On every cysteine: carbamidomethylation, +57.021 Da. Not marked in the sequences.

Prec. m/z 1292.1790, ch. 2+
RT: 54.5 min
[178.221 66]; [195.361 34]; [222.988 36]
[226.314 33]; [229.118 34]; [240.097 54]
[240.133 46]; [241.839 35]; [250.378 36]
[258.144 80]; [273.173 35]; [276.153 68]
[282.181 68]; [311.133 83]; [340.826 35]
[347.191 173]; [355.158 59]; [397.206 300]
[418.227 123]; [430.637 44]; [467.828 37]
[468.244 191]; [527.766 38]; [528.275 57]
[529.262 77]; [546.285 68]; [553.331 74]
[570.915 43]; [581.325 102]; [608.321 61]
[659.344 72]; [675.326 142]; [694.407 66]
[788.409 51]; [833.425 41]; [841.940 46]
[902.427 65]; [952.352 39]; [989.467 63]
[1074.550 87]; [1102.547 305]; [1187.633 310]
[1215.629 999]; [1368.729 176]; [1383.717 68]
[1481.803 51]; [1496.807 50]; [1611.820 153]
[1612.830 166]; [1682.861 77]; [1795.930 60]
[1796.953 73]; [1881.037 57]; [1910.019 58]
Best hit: [Delta:H(2)C(2)]-RFSLEGGESIIPALDALIEQAAEK
How sure: 50%
Runners-up: another sequence or form (prob. 50%)
Neutral mass: 2582.343 Da
Peak labels:
- y2, 276.153
- y3, 347.191
- y4, 418.227
- y5, 546.285
- y6, 675.326
- y7, 788.409
- y13, 1368.729
- y14, 1481.803
- b5, 659.344
- b8, 902.427
- b9, 989.467
- b10, 1102.547
- b11, 1215.629
- b13, 1383.717
- b14, 1496.807
- b15, 1611.820
- b16, 1682.861
- b16++, 841.940
- b17, 1795.930
- y2-H2O, 258.144
- y5-H2O, 528.275
- y5-NH3, 529.262
- b16-NH3++, 833.425
- a10, 1074.550
- a11, 1187.633
- int LD, 229.118
- int IPA, 282.181
- int PALD, 397.206
- int PALDA, 468.244
- int PALDAL, 581.325
- b15 M+1, 1612.830

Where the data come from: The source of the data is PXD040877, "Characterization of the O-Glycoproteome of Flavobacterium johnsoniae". Taxonomy: Flavobacterium johnsoniae UW101. Conditions of this sample: strain: UW101; material: soluble fraction; extract: SDS-PAGE gel bands, trypsin digest. Proteolysis was carried out with trypsin. Run on Orbitrap Fusion Lumos.